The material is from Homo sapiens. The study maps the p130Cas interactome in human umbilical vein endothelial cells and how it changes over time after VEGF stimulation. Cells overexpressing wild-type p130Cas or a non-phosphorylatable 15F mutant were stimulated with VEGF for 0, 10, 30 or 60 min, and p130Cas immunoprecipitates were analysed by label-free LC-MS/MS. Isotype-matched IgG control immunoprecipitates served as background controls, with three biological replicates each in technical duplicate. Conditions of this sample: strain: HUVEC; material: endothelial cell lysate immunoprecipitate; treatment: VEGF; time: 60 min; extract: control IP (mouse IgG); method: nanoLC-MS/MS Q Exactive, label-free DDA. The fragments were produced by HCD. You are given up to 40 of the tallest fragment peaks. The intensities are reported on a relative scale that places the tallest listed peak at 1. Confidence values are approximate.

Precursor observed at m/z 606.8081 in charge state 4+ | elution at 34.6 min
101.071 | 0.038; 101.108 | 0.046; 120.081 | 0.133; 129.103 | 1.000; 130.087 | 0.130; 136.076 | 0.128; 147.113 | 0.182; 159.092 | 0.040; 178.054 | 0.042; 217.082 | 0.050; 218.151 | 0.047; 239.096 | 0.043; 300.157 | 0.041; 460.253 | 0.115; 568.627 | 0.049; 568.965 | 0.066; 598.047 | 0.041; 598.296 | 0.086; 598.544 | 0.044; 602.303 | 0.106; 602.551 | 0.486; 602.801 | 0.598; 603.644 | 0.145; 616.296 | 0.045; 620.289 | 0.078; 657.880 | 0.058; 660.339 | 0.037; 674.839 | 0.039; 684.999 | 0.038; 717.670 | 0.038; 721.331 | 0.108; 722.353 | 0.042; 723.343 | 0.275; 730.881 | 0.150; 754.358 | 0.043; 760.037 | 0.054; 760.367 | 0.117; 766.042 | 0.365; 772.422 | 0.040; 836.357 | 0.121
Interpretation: KKDEDLFREWLKDTC(cam)GANAK (prob. 0.99)
Formula: C105H166N30O34S; Monoisotopic mass: 2423.1903 Da; Error: +5.3 ppm; Cleavages seen: 11 of 19; Protein's organism: Homo sapiens; Neutral mass: 2423.203 Da; Stretches of unproven order: E4-D5, L6-L11, G16-N18
Identified fragments:
a1: 101.108
imm. F: 120.081
b2^2: 129.103
y1-NH3: 130.087
y1: 147.113
imm. W: 159.092
internal DT: 217.082
y2: 218.151
y5: 460.253
b13^3: 568.627
b13^3 isotope: 568.965
precursor-NH3^4: 602.551
precursor-NH3^4 isotope: 602.801
y15^3: 603.644
b5: 616.296
y6: 620.289
y17^3: 684.999
y7: 721.331
y18^3: 723.343
b11^2: 730.881
b19^3: 760.037
b19^3 isotope: 760.367
y19^3: 766.042
y8: 836.357